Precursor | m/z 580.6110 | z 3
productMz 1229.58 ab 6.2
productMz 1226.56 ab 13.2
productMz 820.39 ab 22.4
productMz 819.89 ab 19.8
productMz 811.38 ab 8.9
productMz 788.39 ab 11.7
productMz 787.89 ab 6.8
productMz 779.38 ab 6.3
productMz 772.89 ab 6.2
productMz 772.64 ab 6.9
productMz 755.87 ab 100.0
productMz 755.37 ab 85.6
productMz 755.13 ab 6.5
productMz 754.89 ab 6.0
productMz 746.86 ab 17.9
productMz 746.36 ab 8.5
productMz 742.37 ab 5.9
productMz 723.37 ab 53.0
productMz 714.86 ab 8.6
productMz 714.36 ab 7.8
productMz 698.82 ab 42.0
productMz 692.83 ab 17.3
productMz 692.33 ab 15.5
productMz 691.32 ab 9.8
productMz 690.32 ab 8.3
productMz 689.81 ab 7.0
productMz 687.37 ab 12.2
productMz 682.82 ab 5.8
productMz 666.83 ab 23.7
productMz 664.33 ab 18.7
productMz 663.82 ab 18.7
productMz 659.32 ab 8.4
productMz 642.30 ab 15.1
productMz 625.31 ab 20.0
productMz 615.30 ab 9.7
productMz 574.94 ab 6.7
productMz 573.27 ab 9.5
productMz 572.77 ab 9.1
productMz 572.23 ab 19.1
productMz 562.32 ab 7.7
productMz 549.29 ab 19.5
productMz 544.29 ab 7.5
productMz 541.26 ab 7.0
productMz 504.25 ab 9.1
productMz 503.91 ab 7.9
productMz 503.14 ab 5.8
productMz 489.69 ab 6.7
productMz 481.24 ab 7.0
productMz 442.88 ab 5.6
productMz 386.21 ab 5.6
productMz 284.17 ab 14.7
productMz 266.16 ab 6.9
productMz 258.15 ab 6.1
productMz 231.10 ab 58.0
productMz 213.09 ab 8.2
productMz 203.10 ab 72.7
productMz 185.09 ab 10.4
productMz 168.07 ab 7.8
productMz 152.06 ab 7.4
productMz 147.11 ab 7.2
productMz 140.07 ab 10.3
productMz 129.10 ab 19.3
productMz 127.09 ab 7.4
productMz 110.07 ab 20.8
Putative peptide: TEIM(ox)NQREQFYHK
ID confidence: 99%
Bond coverage: 6 of 12
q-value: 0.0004
From protein: Hydroxymethylglutaryl-CoA synthase, mitochondrial (HMGCS2, P54868)
Position in protein: 461-473
Order taken from the database: N5-Y11
Annotated peaks:
110.07 immonium H
129.10 y_1-H2O
147.11 y_1
203.10 a_2
213.09 b_2-H2O
231.10 b_2
266.16 y_2-H2O
284.17 y_2
503.91 y_11³⁺
504.25 y_11³⁺ M+1
541.26 b_5-CH4SO
574.94 precursor-NH3³⁺
625.31 y_9²⁺
666.83 y_10-CH4SO²⁺
689.81 y_10-H2O²⁺
690.32 y_10-NH3²⁺
698.82 y_10²⁺
723.37 y_11-CH4SO²⁺
746.36 y_11-H2O²⁺
746.86 y_11-NH3²⁺
755.37 y_11²⁺
755.87 y_11²⁺ M+1
787.89 y_12-CH4SO²⁺
788.39 y_12-CH4SO²⁺ M+1
819.89 y_12²⁺
820.39 y_12²⁺ M+1
1229.58 b_10-CH4SO

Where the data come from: Taxonomy: Homo sapiens. Conditions of this sample: extract: HLA-I bound peptides (immunoprecipitation). The peptides were not produced by a protease digestion step. For these measurements the instrument was Orbitrap Fusion Lumos and fragmentation was done by HCD.